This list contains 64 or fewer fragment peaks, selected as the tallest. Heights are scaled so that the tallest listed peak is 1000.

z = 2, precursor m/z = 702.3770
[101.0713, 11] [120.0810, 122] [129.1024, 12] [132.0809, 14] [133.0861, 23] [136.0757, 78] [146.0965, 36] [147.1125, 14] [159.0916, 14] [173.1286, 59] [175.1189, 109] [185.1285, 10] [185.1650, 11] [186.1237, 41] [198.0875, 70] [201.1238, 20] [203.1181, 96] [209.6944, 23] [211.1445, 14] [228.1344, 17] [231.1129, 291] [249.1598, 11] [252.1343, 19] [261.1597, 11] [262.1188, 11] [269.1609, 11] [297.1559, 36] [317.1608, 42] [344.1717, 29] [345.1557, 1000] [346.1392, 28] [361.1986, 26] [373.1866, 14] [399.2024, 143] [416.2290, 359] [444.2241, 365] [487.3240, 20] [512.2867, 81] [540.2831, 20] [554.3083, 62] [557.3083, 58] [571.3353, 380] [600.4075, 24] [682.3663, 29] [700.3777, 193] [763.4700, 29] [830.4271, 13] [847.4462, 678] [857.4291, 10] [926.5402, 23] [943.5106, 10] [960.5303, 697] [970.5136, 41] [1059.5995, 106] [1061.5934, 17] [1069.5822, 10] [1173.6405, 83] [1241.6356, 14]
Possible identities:
1. (+26.02)-FGNVLFEPLWR: 90%
Modifications: an acetaldehyde adduct on the N-terminus | Theoretical neutral mass: 1402.7398 Da | Mass error: -0.2 ppm | Backbone bonds with an ion: 8 of 10 | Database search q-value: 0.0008 | From protein: Glucose-6-phosphate 1-dehydrogenase (zwf2, Q0K136) | Protein positions: 201-211
Fragment annotation:
m/z 120.0810: immonium F
m/z 146.0965: a1
m/z 159.0916: immonium W
m/z 175.1189: y1
m/z 203.1181: a2
m/z 211.1445: internal PL
m/z 231.1129: b2
m/z 261.1597: internal LF
m/z 317.1608: a3
m/z 344.1717: y2-NH3
m/z 345.1557: b3
m/z 361.1986: y2
m/z 416.2290: a4
m/z 444.2241: b4
m/z 540.2831: b5-NH3
m/z 554.3083: y4-NH3
m/z 557.3083: b5
m/z 571.3353: y4
m/z 682.3663: y5-H2O
m/z 700.3777: y5
m/z 830.4271: y6-NH3
m/z 847.4462: y6
m/z 943.5106: y7-NH3
m/z 960.5303: y7
m/z 1059.5995: y8
m/z 1173.6405: y9

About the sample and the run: Derived from Cupriavidus necator H16. Sample details: strain: H16 (DSM 428); genome: GCA_000009285.2; material: whole cells; setting: chemostat steady state; medium: minimal medium, ammonium limitation (fructose carbon source); dilution rate: 0.20 per hour. The protein sample was treated with trypsin for digestion. Setup: Q Exactive HF, HCD.